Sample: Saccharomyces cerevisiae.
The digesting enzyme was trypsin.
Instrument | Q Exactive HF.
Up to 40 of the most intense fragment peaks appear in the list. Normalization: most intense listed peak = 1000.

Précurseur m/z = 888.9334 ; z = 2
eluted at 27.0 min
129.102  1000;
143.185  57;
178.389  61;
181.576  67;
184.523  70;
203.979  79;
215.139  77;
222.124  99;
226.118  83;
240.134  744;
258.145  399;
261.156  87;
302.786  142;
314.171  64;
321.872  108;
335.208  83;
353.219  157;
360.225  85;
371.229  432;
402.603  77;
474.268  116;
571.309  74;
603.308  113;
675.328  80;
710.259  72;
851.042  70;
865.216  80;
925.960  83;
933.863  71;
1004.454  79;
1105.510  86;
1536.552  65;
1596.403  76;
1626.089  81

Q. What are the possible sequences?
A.
1. EKLETATTANDENVNK - 0.99

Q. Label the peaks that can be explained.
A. y1-H2O+ 129.102 | b2-H2O+ 240.134 | b2+ 258.145 | y2+ 261.156 | b3-H2O+ 353.219 | y3+ 360.225 | b3+ 371.229 | y4+ 474.268 | y5+ 603.308 | y9+ 1004.454 | y10+ 1105.510

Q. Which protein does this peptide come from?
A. Intracellular protein transport protein USO1 (USO1, P25386), residues 1061 to 1076.

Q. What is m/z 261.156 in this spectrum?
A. The peak at m/z 261.156 is assigned to y2+, which represents the last 2 residues (NK), charge 1+.

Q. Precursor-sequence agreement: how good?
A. The calculated value is m/z 888.9341, and the resulting error is -0.8 ppm.

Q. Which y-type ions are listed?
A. y2, y3, y4, y5, y9 and y10.